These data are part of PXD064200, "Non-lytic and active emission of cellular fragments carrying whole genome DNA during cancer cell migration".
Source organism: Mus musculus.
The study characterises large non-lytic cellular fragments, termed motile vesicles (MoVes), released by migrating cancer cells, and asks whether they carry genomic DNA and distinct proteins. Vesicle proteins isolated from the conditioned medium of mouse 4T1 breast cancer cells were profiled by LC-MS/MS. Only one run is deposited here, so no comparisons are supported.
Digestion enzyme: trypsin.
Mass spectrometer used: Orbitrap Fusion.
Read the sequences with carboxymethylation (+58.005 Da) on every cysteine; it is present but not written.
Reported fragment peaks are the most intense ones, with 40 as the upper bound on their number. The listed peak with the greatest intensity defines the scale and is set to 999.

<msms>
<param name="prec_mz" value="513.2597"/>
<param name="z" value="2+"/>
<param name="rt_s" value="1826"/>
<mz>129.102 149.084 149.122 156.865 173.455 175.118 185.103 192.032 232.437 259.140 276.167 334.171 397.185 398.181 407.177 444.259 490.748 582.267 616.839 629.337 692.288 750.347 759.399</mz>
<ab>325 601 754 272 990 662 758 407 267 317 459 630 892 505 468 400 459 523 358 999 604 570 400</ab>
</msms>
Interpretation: (fo)-RPDGQPATR [85%] or anything else [15%]
Modifications: formylation on the N-terminus; Molecular formula: C41H68N16O15; Calculated mass: 1024.5050 Da; Error: -0.2 ppm; Matched intensity: 44%; Cleavages seen: 5 of 8; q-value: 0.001; Measured neutral mass: 1024.505 Da; Stretches of unproven order: P2-D3, G4-Q5, P6-A7
Fragment ions:
mz,ion
175.118,y1
185.103,b1
259.140,y2-NH3
276.167,y2
397.185,b3
444.259,y4
582.267,b5
629.337,y6
750.347,b7